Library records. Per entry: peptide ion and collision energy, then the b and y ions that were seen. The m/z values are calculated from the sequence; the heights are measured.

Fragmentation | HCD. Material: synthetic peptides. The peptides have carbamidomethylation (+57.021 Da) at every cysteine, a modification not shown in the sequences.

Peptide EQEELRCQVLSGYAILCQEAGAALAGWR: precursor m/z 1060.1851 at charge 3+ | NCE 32
Mz: 1289.606, I: 100, annotation: y12
Mz: 801.437, I: 98, annotation: y8
Mz: 872.474, I: 95, annotation: y9
Mz: 489.257, I: 71, annotation: y4
Mz: 175.119, I: 67, annotation: y1
Mz: 1402.690, I: 64, annotation: y13
Mz: 418.220, I: 55, annotation: y3
Mz: 1129.575, I: 53, annotation: y11
Mz: 1001.516, I: 52, annotation: y10
Mz: 673.378, I: 49, annotation: y6
Mz: 602.341, I: 44, annotation: y5
Mz: 1285.620, I: 40, annotation: b10
Mz: 744.415, I: 33, annotation: y7
Mz: 832.391, I: 32, annotation: b14^2
Mz: 258.108, I: 28, annotation: b2
Mz: 1372.653, I: 26, annotation: b11
Mz: 643.314, I: 19, annotation: b10^2
Mz: 361.198, I: 19, annotation: y2
Mz: 586.772, I: 18, annotation: b9^2
Mz: 785.379, I: 14, annotation: b6
Mz: 796.872, I: 13, annotation: b13^2

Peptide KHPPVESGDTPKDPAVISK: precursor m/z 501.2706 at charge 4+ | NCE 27
Mz: 657.849, I: 100, annotation: y13^2
Mz: 722.370, I: 92, annotation: y14^2
Mz: 579.640, I: 76, annotation: y17^3
Mz: 344.692, I: 25, annotation: b6^2
Mz: 280.171, I: 21, annotation: b5^2
Mz: 234.145, I: 20, annotation: y2
Mz: 528.308, I: 18, annotation: y10^2
Mz: 614.387, I: 17, annotation: y6
Mz: 477.785, I: 15, annotation: y9^2
Mz: 614.333, I: 14, annotation: y12^2
Mz: 559.335, I: 13, annotation: b5
Mz: 347.229, I: 12, annotation: y3
Mz: 307.697, I: 12, annotation: y6^2
Mz: 446.297, I: 12, annotation: y4
Mz: 778.889, I: 10, annotation: b15^2
Mz: 460.267, I: 9, annotation: b4
Mz: 230.637, I: 9, annotation: b4^2
Mz: 828.423, I: 8, annotation: b16^2
Mz: 474.233, I: 7, annotation: b9^2
Mz: 954.562, I: 7, annotation: y9
Mz: 547.289, I: 6, annotation: y16^3
Mz: 729.414, I: 6, annotation: y7
Mz: 147.113, I: 6, annotation: y1
Mz: 688.378, I: 6, annotation: b6
Mz: 771.904, I: 6, annotation: y15^2
Mz: 585.822, I: 6, annotation: y11^2
Mz: 438.902, I: 6, annotation: y13^3
Mz: 463.565, I: 5, annotation: b13^3
Mz: 363.214, I: 5, annotation: b3
Mz: 388.208, I: 5, annotation: b7^2
Mz: 694.844, I: 4, annotation: b13^2
Mz: 820.430, I: 3, annotation: y16^2
Mz: 517.334, I: 3, annotation: y5
Mz: 524.757, I: 3, annotation: b10^2
Mz: 625.327, I: 3, annotation: y18^3
Mz: 519.595, I: 3, annotation: b15^3
Mz: 495.916, I: 2, annotation: b14^3
Mz: 365.211, I: 2, annotation: y7^2
Mz: 416.719, I: 2, annotation: b8^2
Mz: 743.370, I: 1, annotation: b14^2
Mz: 1048.506, I: 1, annotation: b10
Mz: 857.509, I: 1, annotation: y8
Mz: 223.652, I: 1, annotation: y4^2
Mz: 352.541, I: 1, annotation: y10^3

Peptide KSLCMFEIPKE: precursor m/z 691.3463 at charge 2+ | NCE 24
Mz: 373.208, I: 100, annotation: y3
Mz: 1009.485, I: 70, annotation: b8
Mz: 896.400, I: 15, annotation: b7
Mz: 276.155, I: 11, annotation: y2
Mz: 486.292, I: 11, annotation: y4
Mz: 1253.590, I: 10, annotation: y10
Mz: 762.403, I: 4, annotation: y6
Mz: 1053.474, I: 4, annotation: y8
Mz: 216.134, I: 4, annotation: b2
Mz: 620.289, I: 4, annotation: b5
Mz: 767.358, I: 3, annotation: b6
Mz: 1166.558, I: 3, annotation: y9
Mz: 617.820, I: 3, annotation: b10^2
Mz: 893.444, I: 3, annotation: y7
Mz: 329.218, I: 3, annotation: b3
Mz: 615.335, I: 3, annotation: y5
Mz: 1106.537, I: 2, annotation: b9
Mz: 148.060, I: 2, annotation: y1
Mz: 489.249, I: 2, annotation: b4
Mz: 448.704, I: 1, annotation: b7^2
Mz: 553.772, I: 1, annotation: b9^2
Mz: 1234.632, I: 1, annotation: b10
Mz: 505.246, I: 1, annotation: b8^2

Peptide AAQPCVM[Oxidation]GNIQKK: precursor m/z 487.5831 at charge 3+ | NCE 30
Mz: 595.805, I: 100, annotation: y10^2
Mz: 143.081, I: 20, annotation: b2
Mz: 547.278, I: 13, annotation: y9^2
Mz: 687.415, I: 10, annotation: y6
Mz: 834.450, I: 8, annotation: y7
Mz: 933.519, I: 8, annotation: y8
Mz: 275.208, I: 7, annotation: y2
Mz: 271.140, I: 6, annotation: b3
Mz: 147.113, I: 6, annotation: y1
Mz: 467.263, I: 5, annotation: y8^2
Mz: 417.729, I: 4, annotation: y7^2
Mz: 1093.549, I: 4, annotation: y9
Mz: 403.266, I: 4, annotation: y3
Mz: 516.350, I: 2, annotation: y4
Mz: 344.211, I: 2, annotation: y6^2
Mz: 659.834, I: 1, annotation: y11^2
Mz: 1190.602, I: 1, annotation: y10
Mz: 630.393, I: 1, annotation: y5
Mz: 695.352, I: 1, annotation: y12^2
Mz: 258.679, I: 1, annotation: y4^2

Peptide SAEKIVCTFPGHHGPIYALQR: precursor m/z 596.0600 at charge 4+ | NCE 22
Mz: 595.797, I: 100, annotation: b11^2
Mz: 673.360, I: 41, annotation: y12^2
Mz: 449.242, I: 7, annotation: y12^3
Mz: 741.721, I: 5, annotation: y19^3
Mz: 577.959, I: 5, annotation: b16^3
Mz: 889.445, I: 5, annotation: b8
Mz: 746.894, I: 3, annotation: y13^2
Mz: 445.226, I: 3, annotation: b8^2
Mz: 797.418, I: 2, annotation: y14^2
Mz: 159.076, I: 2, annotation: b2
Mz: 518.760, I: 2, annotation: b9^2
Mz: 624.833, I: 2, annotation: y11^2
Mz: 585.291, I: 2, annotation: y15^3
Mz: 655.993, I: 2, annotation: b18^3
Mz: 656.009, I: 2, annotation: y17^3
Mz: 1036.513, I: 2, annotation: b9
Mz: 650.362, I: 1, annotation: y5
Mz: 788.397, I: 1, annotation: b7
Mz: 498.265, I: 1, annotation: y13^3
Mz: 765.400, I: 1, annotation: y20^3
Mz: 175.119, I: 1, annotation: y1
Mz: 632.314, I: 1, annotation: b17^3
Mz: 394.702, I: 1, annotation: b7^2
Mz: 736.374, I: 1, annotation: b20^3
Mz: 416.262, I: 1, annotation: y3
Mz: 459.264, I: 1, annotation: y8^2
Mz: 487.299, I: 1, annotation: y4
Mz: 531.948, I: 1, annotation: y14^3
Mz: 325.685, I: 1, annotation: y5^2

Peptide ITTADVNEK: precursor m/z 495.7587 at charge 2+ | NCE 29
Mz: 776.378, I: 100, annotation: y7
Mz: 877.426, I: 49, annotation: y8
Mz: 215.139, I: 32, annotation: b2
Mz: 675.331, I: 31, annotation: y6
Mz: 604.294, I: 25, annotation: y5
Mz: 390.198, I: 17, annotation: y3
Mz: 489.267, I: 17, annotation: y4
Mz: 147.113, I: 5, annotation: y1
Mz: 276.155, I: 3, annotation: y2
Mz: 388.693, I: 3, annotation: y7^2
Mz: 439.217, I: 1, annotation: y8^2
Mz: 844.405, I: 1, annotation: b8
Mz: 338.169, I: 1, annotation: y6^2

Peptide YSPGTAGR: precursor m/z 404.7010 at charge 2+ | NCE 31
Mz: 279.653, I: 100, annotation: y6^2
Mz: 558.299, I: 89, annotation: y6
Mz: 461.247, I: 52, annotation: y5
Mz: 303.178, I: 45, annotation: y3
Mz: 175.119, I: 34, annotation: y1
Mz: 404.225, I: 28, annotation: y4
Mz: 251.103, I: 12, annotation: b2
Mz: 645.331, I: 10, annotation: y7

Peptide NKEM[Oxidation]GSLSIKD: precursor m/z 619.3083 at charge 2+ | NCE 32
Mz: 262.140, I: 100, annotation: y2
Mz: 995.471, I: 36, annotation: y9
Mz: 976.477, I: 34, annotation: b9
Mz: 863.393, I: 23, annotation: b8
Mz: 866.429, I: 22, annotation: y8
Mz: 243.145, I: 21, annotation: b2
Mz: 562.287, I: 21, annotation: y10^2
Mz: 372.188, I: 18, annotation: b3
Mz: 462.256, I: 18, annotation: y4
Mz: 719.393, I: 13, annotation: y7
Mz: 776.361, I: 13, annotation: b7
Mz: 375.224, I: 12, annotation: y3
Mz: 519.223, I: 7, annotation: b4
Mz: 432.200, I: 5, annotation: b8^2
Mz: 552.790, I: 4, annotation: b10^2
Mz: 663.277, I: 4, annotation: b6
Mz: 134.045, I: 3, annotation: y1
Mz: 575.340, I: 3, annotation: y5
Mz: 576.245, I: 2, annotation: b5
Mz: 388.684, I: 2, annotation: b7^2

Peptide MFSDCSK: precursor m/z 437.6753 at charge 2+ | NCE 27
Mz: 596.234, I: 100, annotation: y5
Mz: 743.303, I: 68, annotation: y6
Mz: 394.175, I: 17, annotation: y3
Mz: 279.116, I: 10, annotation: b2
Mz: 509.202, I: 8, annotation: y4
Mz: 234.145, I: 7, annotation: y2
Mz: 147.113, I: 5, annotation: y1
Mz: 372.155, I: 3, annotation: y6^2
Mz: 366.148, I: 1, annotation: b3

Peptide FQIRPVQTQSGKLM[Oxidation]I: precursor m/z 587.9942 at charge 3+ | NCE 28
Mz: 743.924, I: 100, annotation: y13^2
Mz: 664.370, I: 89, annotation: y6
Mz: 276.134, I: 86, annotation: b2
Mz: 435.253, I: 46, annotation: b7^2
Mz: 869.499, I: 46, annotation: b7
Mz: 741.441, I: 45, annotation: b6
Mz: 577.338, I: 36, annotation: y5
Mz: 893.476, I: 32, annotation: y8
Mz: 687.382, I: 31, annotation: y12^2
Mz: 545.319, I: 24, annotation: b4
Mz: 485.777, I: 23, annotation: b8^2
Mz: 792.428, I: 16, annotation: y7
Mz: 970.547, I: 16, annotation: b8
Mz: 279.137, I: 15, annotation: y2
Mz: 807.953, I: 13, annotation: y14^2
Mz: 371.224, I: 12, annotation: b6^2
Mz: 132.102, I: 11, annotation: y1
Mz: 392.221, I: 10, annotation: y3
Mz: 273.163, I: 8, annotation: b4^2
Mz: 815.940, I: 6, annotation: b14^2
Mz: 389.218, I: 6, annotation: b3
Mz: 447.242, I: 5, annotation: y8^2
Mz: 549.806, I: 5, annotation: b9^2
Mz: 609.332, I: 5, annotation: y11^2
Mz: 621.833, I: 4, annotation: b11^2
Mz: 642.372, I: 4, annotation: b5
Mz: 520.316, I: 4, annotation: y4
Mz: 321.690, I: 3, annotation: b5^2
Mz: 593.322, I: 3, annotation: b10^2
Mz: 396.718, I: 3, annotation: y7^2
Mz: 1098.605, I: 2, annotation: b9

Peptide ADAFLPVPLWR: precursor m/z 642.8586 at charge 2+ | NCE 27
Mz: 767.456, I: 100, annotation: y6
Mz: 880.540, I: 13, annotation: y7
Mz: 258.108, I: 12, annotation: b3
Mz: 405.177, I: 12, annotation: b4
Mz: 518.261, I: 10, annotation: b5
Mz: 571.335, I: 8, annotation: y4
Mz: 384.232, I: 4, annotation: y6^2
Mz: 1027.609, I: 4, annotation: y8
Mz: 440.774, I: 3, annotation: y7^2
Mz: 187.071, I: 2, annotation: b2
Mz: 670.404, I: 1, annotation: y5
Mz: 1098.646, I: 1, annotation: y9
Mz: 175.119, I: 1, annotation: y1
Mz: 615.314, I: 1, annotation: b6
Mz: 714.382, I: 1, annotation: b7
Mz: 361.198, I: 1, annotation: y2

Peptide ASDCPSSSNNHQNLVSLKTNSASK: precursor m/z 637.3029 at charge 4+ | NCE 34
Mz: 705.026, I: 100, annotation: y20^3
Mz: 935.516, I: 76, annotation: y9
Mz: 607.305, I: 59, annotation: y6
Mz: 159.076, I: 53, annotation: b2
Mz: 735.400, I: 40, annotation: y7
Mz: 147.113, I: 33, annotation: y1
Mz: 274.103, I: 29, annotation: b3
Mz: 1008.509, I: 28, annotation: y19^2
Mz: 1057.035, I: 28, annotation: y20^2
Mz: 234.145, I: 28, annotation: y2
Mz: 1034.584, I: 27, annotation: y10
Mz: 964.993, I: 25, annotation: y18^2
Mz: 672.675, I: 23, annotation: y19^3
Mz: 643.664, I: 20, annotation: y18^3
Mz: 468.261, I: 20, annotation: y9^2
Mz: 506.257, I: 15, annotation: y5
Mz: 848.484, I: 15, annotation: y8
Mz: 763.918, I: 15, annotation: y14^2
Mz: 758.370, I: 14, annotation: y21^3
Mz: 392.214, I: 14, annotation: y4
Mz: 434.134, I: 11, annotation: b4
Mz: 1261.711, I: 10, annotation: y12
Mz: 877.961, I: 10, annotation: y16^2
Mz: 368.203, I: 9, annotation: y7^2
Mz: 921.477, I: 9, annotation: y17^2
Mz: 1147.668, I: 9, annotation: y11
Mz: 305.182, I: 8, annotation: y3
Mz: 614.654, I: 8, annotation: y17^3
Mz: 695.388, I: 8, annotation: y13^2
Mz: 517.796, I: 7, annotation: y10^2
Mz: 574.338, I: 5, annotation: y11^2
Mz: 1389.770, I: 5, annotation: y13
Mz: 424.745, I: 4, annotation: y8^2
Mz: 509.614, I: 3, annotation: y14^3
Mz: 820.939, I: 3, annotation: y15^2
Mz: 1526.828, I: 3, annotation: y14
Mz: 547.629, I: 2, annotation: y15^3

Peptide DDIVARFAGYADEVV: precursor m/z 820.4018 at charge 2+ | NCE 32
Mz: 1423.649, I: 100, annotation: b13
Mz: 1294.606, I: 71, annotation: b12
Mz: 344.145, I: 64, annotation: b3
Mz: 888.457, I: 63, annotation: b8
Mz: 1108.542, I: 63, annotation: b10
Mz: 945.479, I: 46, annotation: b9
Mz: 1179.579, I: 45, annotation: b11
Mz: 217.155, I: 41, annotation: y2
Mz: 443.214, I: 20, annotation: b4
Mz: 670.352, I: 20, annotation: b6
Mz: 231.061, I: 17, annotation: b2
Mz: 817.420, I: 15, annotation: b7
Mz: 1197.590, I: 12, annotation: y11
Mz: 554.775, I: 11, annotation: b10^2
Mz: 118.086, I: 8, annotation: y1
Mz: 1126.553, I: 7, annotation: y10
Mz: 514.251, I: 5, annotation: b5
Mz: 473.243, I: 5, annotation: b9^2
Mz: 712.328, I: 5, annotation: b13^2
Mz: 647.807, I: 5, annotation: b12^2
Mz: 1296.658, I: 4, annotation: y12
Mz: 590.293, I: 3, annotation: b11^2